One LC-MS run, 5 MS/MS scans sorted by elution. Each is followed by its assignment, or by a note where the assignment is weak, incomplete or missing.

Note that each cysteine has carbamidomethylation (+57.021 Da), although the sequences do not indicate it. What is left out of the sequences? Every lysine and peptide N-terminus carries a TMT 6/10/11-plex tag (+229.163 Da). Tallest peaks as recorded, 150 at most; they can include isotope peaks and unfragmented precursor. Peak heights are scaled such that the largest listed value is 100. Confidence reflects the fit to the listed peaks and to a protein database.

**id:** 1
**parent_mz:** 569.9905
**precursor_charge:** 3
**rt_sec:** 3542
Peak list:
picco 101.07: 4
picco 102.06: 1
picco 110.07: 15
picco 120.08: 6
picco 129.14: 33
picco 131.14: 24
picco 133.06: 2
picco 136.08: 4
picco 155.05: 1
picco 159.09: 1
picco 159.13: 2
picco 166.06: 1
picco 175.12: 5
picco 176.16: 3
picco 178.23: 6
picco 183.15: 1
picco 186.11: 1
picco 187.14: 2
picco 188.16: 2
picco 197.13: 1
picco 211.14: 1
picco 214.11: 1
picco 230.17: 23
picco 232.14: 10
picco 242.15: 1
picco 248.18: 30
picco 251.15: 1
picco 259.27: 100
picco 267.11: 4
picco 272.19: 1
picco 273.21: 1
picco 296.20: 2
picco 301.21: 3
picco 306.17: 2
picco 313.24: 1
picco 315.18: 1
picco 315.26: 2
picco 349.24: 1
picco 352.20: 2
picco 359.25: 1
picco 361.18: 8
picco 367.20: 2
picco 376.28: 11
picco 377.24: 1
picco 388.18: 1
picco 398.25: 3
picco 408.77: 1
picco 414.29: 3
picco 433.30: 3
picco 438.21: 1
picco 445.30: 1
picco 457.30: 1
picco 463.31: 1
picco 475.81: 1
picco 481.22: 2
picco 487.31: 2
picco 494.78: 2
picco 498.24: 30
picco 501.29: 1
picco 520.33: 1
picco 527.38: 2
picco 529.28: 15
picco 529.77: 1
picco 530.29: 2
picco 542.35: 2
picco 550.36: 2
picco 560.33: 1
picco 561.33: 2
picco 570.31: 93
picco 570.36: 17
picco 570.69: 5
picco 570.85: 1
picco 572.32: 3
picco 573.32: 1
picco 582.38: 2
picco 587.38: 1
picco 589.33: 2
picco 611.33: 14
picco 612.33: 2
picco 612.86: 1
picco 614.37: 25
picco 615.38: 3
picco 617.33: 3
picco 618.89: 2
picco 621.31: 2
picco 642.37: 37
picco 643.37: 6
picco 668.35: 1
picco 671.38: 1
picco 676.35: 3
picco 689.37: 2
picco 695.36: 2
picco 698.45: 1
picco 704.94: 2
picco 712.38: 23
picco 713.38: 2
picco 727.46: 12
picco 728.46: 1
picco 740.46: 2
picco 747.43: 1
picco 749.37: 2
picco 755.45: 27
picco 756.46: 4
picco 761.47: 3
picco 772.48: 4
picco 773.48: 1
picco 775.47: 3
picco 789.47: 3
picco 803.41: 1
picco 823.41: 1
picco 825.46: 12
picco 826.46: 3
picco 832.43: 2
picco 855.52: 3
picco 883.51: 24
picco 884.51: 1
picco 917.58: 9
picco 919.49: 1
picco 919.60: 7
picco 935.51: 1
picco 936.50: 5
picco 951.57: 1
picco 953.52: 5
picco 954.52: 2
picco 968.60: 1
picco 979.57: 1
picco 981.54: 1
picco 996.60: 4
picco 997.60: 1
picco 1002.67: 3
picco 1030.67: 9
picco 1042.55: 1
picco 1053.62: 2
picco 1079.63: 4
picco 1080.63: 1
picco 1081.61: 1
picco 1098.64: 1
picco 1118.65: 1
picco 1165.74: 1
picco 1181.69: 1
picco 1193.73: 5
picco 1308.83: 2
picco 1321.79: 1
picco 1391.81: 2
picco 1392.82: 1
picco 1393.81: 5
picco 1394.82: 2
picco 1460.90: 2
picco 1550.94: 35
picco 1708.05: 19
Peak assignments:
mz,ion
101.07,Imm-Q
102.06,Imm-E
110.07,Imm-H
129.14,reporter ion
131.14,reporter ion
175.12,y1
230.17,cleaved tag
232.14,y2
306.17,y5^2+
352.20,int. TIH
361.18,y3
481.22,y4-NH3
498.24,y4
501.29,a3
529.28,b3
530.29,b3 13C
611.33,y5
612.33,y5 13C
614.37,a4
615.38,a4 13C
642.37,b4
643.37,b4 13C
712.38,y6
713.38,y6 13C
727.46,a5
728.46,a5 13C
755.45,b5
756.46,b5 13C
825.46,y7
826.46,y7 13C
855.52,a6
883.51,b6
884.51,b6 13C
935.51,y8-H2O
936.50,y8-NH3
953.52,y8
954.52,y8 13C
968.60,a7
979.57,b7-NH3
996.60,b7
997.60,b7 13C
1079.63,b8-H2O
1080.63,b8-H2O 13C
Candidates, best first:
1. Q[-17.0265]TSIIQLTIHEGR: 70%

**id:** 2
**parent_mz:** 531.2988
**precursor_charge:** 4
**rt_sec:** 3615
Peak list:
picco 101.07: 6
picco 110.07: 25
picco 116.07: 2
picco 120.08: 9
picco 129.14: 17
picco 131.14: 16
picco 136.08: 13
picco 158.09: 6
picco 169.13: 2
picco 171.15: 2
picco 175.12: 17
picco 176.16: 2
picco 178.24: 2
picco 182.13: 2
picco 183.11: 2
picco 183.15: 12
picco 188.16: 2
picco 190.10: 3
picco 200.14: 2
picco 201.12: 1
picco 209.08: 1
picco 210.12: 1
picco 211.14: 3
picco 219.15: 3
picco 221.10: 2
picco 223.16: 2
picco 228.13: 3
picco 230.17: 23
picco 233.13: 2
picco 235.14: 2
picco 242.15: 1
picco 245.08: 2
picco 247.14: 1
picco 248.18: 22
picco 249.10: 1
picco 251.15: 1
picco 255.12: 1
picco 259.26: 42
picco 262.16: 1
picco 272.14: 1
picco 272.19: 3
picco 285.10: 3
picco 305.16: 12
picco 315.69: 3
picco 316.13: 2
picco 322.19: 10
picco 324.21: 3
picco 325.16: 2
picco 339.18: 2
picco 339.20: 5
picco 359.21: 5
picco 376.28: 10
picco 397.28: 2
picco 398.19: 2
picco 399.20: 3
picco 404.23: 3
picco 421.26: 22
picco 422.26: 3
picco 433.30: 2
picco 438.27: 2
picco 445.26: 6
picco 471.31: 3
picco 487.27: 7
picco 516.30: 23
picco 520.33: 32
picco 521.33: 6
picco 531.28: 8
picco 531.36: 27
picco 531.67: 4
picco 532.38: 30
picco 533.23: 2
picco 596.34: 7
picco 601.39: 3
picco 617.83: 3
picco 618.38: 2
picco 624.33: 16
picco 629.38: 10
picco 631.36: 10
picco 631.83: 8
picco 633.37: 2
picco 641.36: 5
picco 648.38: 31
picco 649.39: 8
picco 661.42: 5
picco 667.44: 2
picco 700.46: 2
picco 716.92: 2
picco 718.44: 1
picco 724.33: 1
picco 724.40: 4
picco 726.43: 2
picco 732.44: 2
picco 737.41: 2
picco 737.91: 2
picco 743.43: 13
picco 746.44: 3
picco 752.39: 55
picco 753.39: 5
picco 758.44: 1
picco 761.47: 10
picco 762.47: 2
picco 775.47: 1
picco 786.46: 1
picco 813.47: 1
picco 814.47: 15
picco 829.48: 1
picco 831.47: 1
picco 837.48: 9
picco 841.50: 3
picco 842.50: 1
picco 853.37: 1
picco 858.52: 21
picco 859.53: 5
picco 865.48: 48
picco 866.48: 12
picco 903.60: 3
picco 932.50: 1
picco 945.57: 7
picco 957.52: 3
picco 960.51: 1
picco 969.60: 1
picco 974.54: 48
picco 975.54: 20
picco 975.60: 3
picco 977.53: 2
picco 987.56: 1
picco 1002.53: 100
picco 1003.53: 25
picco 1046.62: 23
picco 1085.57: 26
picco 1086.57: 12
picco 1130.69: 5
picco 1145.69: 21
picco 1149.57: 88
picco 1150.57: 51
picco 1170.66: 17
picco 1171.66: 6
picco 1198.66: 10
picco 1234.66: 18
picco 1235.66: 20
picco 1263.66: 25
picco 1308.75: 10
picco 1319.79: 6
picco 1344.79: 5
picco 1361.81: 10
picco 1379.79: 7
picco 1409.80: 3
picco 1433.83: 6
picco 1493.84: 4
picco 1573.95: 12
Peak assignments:
mz,ion
101.07,Imm-Q
110.07,Imm-H
120.08,Imm-F
129.14,reporter ion
131.14,reporter ion
158.09,y1-NH3
175.12,y1
183.15,int. IP-CO
200.14,int. QV-CO
211.14,int. IP
219.15,int. VF-CO
223.16,int. IH-CO
228.13,int. QV
230.17,cleaved tag
242.15,int. QI
247.14,int. VF
251.15,int. IH
285.10,int. HM[+15.9949]
305.16,y2-NH3
322.19,y2
339.20,int. PLQ
359.21,b1
398.19,int. IHM[+15.9949]
404.23,y3-NH3
421.26,y3
422.26,y3 13C
438.27,int. PLQV
487.27,b2
520.33,y4
521.33,y4 13C
596.34,a3
624.33,b3
631.36,y5-NH3
631.83,b8^2+
648.38,y5
649.39,y5 13C
724.40,a4
752.39,b4
753.39,b4 13C
761.47,y6
762.47,y6 13C
837.48,a5
841.50,y7-NH3
842.50,y7-NH3 13C
858.52,y7
859.53,y7 13C
865.48,b5
866.48,b5 13C
974.54,a6
975.54,a6 13C
1002.53,b6
1003.53,b6 13C
1085.57,b7-CH4SO
1086.57,b7-CH4SO 13C
1149.57,b7
1150.57,b7 13C
1198.66,b8-CH4SO
Candidates, best first:
1. EQHQIHM[+15.9949]IPLQVVFR selected as M+2: 99%

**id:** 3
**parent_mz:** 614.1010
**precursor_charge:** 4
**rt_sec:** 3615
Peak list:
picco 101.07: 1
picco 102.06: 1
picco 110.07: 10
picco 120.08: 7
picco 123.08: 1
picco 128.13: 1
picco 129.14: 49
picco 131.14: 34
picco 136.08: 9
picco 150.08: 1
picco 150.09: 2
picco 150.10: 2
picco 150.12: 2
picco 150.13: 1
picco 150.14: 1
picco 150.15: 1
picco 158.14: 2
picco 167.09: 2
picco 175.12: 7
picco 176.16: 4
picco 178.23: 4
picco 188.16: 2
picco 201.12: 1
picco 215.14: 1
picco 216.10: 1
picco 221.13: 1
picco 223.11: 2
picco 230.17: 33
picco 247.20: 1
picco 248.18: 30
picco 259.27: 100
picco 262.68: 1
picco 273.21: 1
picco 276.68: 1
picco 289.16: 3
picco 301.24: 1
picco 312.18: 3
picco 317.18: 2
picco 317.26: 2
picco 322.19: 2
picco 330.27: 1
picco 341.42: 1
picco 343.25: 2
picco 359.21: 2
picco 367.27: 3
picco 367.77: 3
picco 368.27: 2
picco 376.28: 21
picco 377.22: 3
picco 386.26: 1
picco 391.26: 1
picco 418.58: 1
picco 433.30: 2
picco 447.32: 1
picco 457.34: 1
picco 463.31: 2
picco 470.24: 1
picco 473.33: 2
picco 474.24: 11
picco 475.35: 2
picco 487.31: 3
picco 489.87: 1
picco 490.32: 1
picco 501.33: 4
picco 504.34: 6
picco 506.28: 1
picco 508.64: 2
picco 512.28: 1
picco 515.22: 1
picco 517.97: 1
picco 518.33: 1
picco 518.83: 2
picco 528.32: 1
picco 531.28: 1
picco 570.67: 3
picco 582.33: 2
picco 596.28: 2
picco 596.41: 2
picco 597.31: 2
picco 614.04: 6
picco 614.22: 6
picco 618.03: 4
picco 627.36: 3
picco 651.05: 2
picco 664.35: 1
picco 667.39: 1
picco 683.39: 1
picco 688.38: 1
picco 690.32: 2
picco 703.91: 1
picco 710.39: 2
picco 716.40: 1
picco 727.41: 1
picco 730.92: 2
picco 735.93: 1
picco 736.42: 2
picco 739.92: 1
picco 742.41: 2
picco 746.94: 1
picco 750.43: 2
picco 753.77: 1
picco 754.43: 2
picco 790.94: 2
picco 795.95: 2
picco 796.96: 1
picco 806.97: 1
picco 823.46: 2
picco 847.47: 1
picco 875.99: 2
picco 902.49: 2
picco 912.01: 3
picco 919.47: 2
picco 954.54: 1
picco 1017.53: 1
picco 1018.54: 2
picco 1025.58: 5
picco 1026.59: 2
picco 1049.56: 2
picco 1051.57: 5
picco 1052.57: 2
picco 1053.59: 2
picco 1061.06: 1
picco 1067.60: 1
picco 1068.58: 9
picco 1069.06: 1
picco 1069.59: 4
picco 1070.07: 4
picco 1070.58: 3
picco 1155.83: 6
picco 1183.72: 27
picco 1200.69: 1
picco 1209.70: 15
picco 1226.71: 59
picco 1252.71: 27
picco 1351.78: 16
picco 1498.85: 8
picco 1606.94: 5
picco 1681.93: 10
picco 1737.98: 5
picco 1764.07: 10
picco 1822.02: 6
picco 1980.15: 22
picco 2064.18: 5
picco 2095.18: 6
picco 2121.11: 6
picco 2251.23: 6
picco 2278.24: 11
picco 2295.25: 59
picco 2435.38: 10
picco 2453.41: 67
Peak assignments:
mz,ion
102.06,Imm-E
120.08,Imm-F
128.13,reporter ion
129.14,reporter ion
131.14,reporter ion
175.12,y1
230.17,cleaved tag
289.16,y2
359.21,b1
474.24,b2
517.97,b7^3+
690.32,b4
703.91,y9^2+
716.40,y6
902.49,y7
1049.56,y8
1737.98,b8
1764.07,y10
1980.15,y12
2064.18,b11
2095.18,y13
Candidates, best first:
1. EN[+0.9840]TDKKFWLVNTNR: 75%

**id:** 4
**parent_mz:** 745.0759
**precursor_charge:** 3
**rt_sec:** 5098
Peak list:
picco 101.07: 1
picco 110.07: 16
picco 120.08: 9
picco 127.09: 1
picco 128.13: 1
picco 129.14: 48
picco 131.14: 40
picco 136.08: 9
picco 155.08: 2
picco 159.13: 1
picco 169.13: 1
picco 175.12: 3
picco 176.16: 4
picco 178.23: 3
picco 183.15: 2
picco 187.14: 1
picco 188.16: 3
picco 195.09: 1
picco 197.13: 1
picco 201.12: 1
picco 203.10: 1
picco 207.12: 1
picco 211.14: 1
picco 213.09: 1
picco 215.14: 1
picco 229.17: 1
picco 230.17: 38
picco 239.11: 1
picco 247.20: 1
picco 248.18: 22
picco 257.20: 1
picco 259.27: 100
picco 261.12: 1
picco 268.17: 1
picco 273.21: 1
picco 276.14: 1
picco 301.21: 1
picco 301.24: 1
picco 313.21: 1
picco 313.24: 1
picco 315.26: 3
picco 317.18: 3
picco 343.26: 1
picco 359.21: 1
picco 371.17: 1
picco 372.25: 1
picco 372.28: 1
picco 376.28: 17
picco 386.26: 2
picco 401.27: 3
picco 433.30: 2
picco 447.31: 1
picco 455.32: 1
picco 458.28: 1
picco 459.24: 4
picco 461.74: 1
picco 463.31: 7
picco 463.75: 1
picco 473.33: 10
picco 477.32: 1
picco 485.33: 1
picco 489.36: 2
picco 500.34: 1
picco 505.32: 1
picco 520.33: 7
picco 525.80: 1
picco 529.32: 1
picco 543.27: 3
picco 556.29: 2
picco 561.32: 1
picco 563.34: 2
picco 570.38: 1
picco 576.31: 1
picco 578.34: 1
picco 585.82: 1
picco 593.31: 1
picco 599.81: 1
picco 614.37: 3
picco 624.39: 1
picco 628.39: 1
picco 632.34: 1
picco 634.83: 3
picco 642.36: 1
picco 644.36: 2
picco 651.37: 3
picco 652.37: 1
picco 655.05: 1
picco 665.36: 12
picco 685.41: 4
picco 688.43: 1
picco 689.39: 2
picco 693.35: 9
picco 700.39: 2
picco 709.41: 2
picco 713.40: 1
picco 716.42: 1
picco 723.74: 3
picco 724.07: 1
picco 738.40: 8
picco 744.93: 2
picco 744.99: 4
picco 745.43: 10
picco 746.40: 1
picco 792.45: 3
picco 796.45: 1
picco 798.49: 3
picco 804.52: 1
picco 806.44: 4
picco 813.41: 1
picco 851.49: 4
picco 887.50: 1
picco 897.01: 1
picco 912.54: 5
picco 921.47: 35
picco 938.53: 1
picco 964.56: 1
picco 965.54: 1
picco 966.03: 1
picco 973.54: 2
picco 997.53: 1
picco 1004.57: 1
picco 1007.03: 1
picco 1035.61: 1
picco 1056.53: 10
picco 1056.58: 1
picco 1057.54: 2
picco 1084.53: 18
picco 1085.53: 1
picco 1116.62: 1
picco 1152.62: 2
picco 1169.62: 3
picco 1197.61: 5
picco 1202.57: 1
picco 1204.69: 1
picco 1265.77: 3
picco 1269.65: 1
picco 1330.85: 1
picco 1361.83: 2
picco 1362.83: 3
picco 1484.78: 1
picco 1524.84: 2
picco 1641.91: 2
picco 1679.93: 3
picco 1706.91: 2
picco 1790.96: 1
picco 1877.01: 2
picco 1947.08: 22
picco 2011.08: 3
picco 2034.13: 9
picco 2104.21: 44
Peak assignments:
mz,ion
110.07,Imm-H
128.13,reporter ion
129.14,reporter ion
131.14,reporter ion
136.08,Imm-Y
230.17,cleaved tag
376.28,y1
459.24,b2
463.31,y2
520.33,y3
556.29,b3
634.83,b9^2+
651.37,y4
665.36,a4
693.35,b4
738.40,y5
806.44,b5
851.49,y6
887.50,y14^2+
921.47,b6
1035.61,y8
1056.53,a7
1057.54,a7 13C
1084.53,b7
1085.53,b7 13C
1116.62,parent^2+
1169.62,a8
1197.61,b8
Candidates, best first:
1. DNPHLDYIAILSMGSK selected as M+1: 99%

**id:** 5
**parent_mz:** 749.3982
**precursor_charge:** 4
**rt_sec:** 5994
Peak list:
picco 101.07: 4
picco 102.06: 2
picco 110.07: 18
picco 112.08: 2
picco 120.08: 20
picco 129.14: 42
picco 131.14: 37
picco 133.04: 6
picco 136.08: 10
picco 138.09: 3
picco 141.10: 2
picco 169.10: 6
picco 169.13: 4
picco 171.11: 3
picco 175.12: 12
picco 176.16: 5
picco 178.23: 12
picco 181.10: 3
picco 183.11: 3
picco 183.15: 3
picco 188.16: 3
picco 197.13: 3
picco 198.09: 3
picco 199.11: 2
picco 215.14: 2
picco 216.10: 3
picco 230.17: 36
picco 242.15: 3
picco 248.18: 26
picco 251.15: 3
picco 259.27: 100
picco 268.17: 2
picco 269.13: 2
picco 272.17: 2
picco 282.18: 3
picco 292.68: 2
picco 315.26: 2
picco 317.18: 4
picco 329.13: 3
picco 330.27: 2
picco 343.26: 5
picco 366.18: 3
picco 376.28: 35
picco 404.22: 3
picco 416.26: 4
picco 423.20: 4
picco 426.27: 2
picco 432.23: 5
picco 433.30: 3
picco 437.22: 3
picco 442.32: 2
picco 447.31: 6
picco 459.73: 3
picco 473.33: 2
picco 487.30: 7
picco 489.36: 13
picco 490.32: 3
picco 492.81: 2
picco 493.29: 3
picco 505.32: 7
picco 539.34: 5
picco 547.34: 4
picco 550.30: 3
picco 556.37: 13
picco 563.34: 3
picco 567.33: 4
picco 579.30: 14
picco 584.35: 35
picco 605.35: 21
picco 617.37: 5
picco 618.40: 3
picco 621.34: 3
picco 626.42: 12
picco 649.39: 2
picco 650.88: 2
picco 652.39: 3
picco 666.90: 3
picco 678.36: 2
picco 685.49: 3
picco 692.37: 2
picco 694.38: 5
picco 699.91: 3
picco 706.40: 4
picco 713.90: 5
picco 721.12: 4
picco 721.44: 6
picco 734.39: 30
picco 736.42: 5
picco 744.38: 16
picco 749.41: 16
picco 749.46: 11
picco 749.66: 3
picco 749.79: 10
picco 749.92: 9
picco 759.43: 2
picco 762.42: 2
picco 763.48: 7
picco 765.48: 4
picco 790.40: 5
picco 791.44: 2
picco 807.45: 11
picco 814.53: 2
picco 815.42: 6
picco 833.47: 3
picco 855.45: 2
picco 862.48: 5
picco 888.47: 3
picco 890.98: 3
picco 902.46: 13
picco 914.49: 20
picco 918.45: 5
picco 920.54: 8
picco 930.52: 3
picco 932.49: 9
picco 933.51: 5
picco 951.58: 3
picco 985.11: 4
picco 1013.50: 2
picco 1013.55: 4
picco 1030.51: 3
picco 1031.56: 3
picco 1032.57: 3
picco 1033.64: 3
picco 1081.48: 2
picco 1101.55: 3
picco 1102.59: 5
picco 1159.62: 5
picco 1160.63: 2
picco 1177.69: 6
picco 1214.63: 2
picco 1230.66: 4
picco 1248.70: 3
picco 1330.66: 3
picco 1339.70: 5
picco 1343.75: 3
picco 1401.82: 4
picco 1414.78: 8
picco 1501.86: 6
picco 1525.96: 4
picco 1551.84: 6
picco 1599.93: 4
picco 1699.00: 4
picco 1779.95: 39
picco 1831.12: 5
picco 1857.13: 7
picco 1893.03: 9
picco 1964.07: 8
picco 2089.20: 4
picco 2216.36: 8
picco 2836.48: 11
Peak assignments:
mz,ion
101.07,Imm-Q
102.06,Imm-E
110.07,Imm-H
120.08,Imm-F
129.14,reporter ion
131.14,reporter ion
133.04,Imm-C(cam)
175.12,y1
230.17,cleaved tag
242.15,int. AGL
282.18,int. PAL
292.68,y5^2+
315.26,a1
329.13,int. ACP
343.26,b1
366.18,int. HLD
416.26,y3
437.22,int. AHLD
487.30,y4
490.32,b2
567.33,y5-NH3
584.35,y5
605.35,b3
706.40,a4
734.39,b4
744.38,y6
815.42,y7
902.46,y8
914.49,b6-H2O
932.49,b6
1013.55,b7-H2O
1030.51,y9
1031.56,b7
1101.55,y10
1159.62,b9
1160.63,b9 13C
1214.63,y11
1343.75,b11
1414.78,b12
1551.84,b13
1779.95,b15
1893.03,b16
1964.07,b17
Candidates, best first:
1. LFDEPTVAGLAAHLDLAQSACPALQR selected as M+1: 98%

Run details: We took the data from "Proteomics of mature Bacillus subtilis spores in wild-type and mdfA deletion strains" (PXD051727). Source species: Bacillus subtilis PY79. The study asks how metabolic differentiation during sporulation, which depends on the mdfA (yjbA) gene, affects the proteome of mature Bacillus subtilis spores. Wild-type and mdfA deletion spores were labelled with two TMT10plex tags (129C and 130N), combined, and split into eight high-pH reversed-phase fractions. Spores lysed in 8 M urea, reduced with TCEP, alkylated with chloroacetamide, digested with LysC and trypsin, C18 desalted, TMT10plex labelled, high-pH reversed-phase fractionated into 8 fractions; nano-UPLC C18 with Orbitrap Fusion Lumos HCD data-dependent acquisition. The sample: strain: PY79; material: mature spores; extract: high pH reversed-phase peptide fraction; fraction: 6. The peptides result from digestion with trypsin.